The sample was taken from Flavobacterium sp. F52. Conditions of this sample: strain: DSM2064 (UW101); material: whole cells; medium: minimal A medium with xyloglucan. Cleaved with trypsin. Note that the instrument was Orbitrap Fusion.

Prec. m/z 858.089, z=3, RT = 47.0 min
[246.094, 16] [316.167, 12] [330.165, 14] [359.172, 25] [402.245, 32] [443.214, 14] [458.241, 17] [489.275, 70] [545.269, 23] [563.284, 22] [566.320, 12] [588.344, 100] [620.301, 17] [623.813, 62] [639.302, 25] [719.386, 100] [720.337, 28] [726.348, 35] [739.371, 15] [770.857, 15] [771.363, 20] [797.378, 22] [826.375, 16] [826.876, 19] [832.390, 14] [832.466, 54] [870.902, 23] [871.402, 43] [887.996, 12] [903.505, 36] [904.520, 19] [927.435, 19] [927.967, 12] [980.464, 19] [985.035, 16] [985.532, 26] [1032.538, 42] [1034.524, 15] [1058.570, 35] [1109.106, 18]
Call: TNFSLYADGELDITEALMVSGAVR
Match confidence: fairly high
Intensity explained: 49%
Cleavages seen: 10 of 23
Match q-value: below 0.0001
Observed mass: 2571.245 Da
Order not fixed by the main ion series: T1-L5, D8-T14, G21-R24
Peak identities:
402.25  y4
489.28  y5
588.34  y6
719.39  y7
832.47  y8
903.51  y9
1032.54  y10
563.28  b5
726.35  b6
797.38  b7
545.27  b5-H2O
316.17  internal-ALM
330.17  internal-DIT